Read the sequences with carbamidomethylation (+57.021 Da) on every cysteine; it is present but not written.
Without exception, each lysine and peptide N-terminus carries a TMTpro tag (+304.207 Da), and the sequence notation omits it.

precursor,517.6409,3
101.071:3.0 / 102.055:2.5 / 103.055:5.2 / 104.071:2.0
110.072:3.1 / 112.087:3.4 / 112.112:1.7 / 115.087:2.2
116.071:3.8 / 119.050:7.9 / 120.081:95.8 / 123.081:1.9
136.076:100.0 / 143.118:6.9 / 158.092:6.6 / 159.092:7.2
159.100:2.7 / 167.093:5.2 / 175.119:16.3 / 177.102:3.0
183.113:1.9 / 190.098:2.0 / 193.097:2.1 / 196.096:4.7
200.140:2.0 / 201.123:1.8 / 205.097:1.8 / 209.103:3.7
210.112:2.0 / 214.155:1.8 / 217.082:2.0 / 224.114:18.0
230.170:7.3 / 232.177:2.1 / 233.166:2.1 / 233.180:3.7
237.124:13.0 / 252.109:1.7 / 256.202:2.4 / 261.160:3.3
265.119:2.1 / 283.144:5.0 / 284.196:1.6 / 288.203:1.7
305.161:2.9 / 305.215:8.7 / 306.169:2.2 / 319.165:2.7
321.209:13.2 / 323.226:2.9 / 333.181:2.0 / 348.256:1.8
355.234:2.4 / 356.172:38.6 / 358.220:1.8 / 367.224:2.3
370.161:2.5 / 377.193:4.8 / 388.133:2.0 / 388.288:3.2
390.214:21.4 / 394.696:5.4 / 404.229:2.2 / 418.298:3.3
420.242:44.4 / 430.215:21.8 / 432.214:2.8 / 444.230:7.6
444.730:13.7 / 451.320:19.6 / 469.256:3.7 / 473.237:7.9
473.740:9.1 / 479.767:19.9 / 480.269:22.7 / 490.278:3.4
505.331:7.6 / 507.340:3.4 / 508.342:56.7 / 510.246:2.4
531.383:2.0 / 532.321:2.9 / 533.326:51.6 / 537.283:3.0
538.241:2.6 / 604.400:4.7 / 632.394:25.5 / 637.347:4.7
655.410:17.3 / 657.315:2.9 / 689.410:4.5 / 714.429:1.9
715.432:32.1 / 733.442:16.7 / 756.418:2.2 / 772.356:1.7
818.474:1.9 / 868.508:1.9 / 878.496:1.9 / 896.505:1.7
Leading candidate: DLVTYFGK
Posterior probability: 0.99
Modified residues: only the fixed ones | Chemical formula: C61[13C]14H117N11[15N]4O19 | Backbone bonds with an ion: 7 of 7 | From protein: 2',3'-cyclic-nucleotide 3'-phosphodiesterase (CNP, P09543) | Position in protein: 237-244 | Residues whose order the peaks leave open: none
Assignments:
imm. Y 136.076
imm. F 120.081
y2 508.342
b2 533.326
b1 420.242
b4-H2O 715.432
b3 632.394
y1 451.320
y3 655.410
b4 733.442
int TY-CO 237.124
cleaved tag 305.215
a2 505.331
a3 604.400
int FG-CO 177.102
int TY 265.119
int VT-H2O 183.113
b5-H2O 878.496
a5 868.508
y4 818.474
int VT 201.123
int FG 205.097
b5 896.505

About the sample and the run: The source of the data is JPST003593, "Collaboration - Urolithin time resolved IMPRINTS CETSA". Sample species: Homo sapiens. Time-resolved IMPRINTS-CETSA was used to profile changes in protein thermal stability and abundance in HEK293 cells treated with urolithin. Cells from three biological replicates treated with DMSO or urolithin for 30 min, 2 h, 6 h and 12 h were heated and multiplexed with TMT16 labels, and each multiplex was fractionated before LC-MS. Experimental condition: strain: HEK293; material: cells; fraction: 18. The peptides come from proteins digested with trypsin. Note that the data were acquired on Q Exactive with HCD fragmentation.